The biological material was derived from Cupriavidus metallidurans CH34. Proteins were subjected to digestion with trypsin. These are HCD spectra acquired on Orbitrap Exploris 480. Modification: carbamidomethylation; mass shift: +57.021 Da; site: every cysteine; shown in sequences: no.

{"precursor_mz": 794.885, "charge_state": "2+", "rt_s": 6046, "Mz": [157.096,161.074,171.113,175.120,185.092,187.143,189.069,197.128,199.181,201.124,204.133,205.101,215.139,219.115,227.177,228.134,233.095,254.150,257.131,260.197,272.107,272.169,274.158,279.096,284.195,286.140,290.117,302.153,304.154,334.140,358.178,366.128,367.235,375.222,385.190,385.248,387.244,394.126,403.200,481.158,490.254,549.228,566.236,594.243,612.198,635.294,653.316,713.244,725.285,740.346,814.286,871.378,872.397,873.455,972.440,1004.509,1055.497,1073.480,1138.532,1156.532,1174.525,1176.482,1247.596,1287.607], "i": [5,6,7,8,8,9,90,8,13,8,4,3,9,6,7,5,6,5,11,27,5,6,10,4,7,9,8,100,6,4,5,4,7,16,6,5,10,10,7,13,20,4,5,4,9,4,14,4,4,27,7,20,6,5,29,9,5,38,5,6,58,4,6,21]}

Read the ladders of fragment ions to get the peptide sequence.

With a charge of 2+, the precursor at m/z 794.885 amounts to 1587.755 Da as a neutral molecule.

The y ions, taken from the C-terminus, build up from water plus a proton (19.018):
y2 260.197: +241.179 = a gap, perhaps K + L/I
y3 375.222: +115.025 = D
y4 490.254: +115.032 = D
y5 653.316: +163.062 = Y
y6 740.346: +87.030 = S
y7 871.378: +131.032 = M
y8 972.440: +101.062 = T
y9 1073.480: +101.040 = T
y10 1174.525: +101.045 = T
y11 1287.607: +113.082 = L/I
Whole peptide (MH+) minus the last y ion: 301.16 = an unresolved gap

Stepping through the b ions from the N-terminus, beginning from a proton (1.007):
b2 189.069: +188.062 = a gap, perhaps G + M, or S + T
b3 302.153: +113.084 = L/I

Combined: (188.062 Da)LLTTTMSYDD(241.179 Da). These steps give only the mass of each gap. I and L are not distinguished.

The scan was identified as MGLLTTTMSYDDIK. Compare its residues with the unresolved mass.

The gap of 188.062 is MG, calculated 188.062.
The gap of 241.179 is IK, calculated 241.179.
Peptide mass: 1587.752 Da (calculated).

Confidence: very strong
Peak identities: 161.07 is a2; 171.11 is int GL; 187.14 is int LT-CO; 189.07 is b2; 197.13 is int LT-H2O; 199.18 is int LL-CO; 205.10 is int TM-CO; 215.14 is int LT; 227.18 is int LL; 233.10 is int TM; 260.20 is y2; 274.16 is a3; 279.10 is int YD; 284.20 is int GLL; 302.15 is b3; 334.14 is int TTM; 366.13 is int SYD; 375.22 is y3; 394.13 is int YDD; 481.16 is int SYDD; 490.25 is y4; 635.29 is y5-H2O; 653.32 is y5; 740.35 is y6; 871.38 is y7; 972.44 is y8; 1073.48 is y9; 1156.53 is y10-H2O; 1174.53 is y10; 1287.61 is y11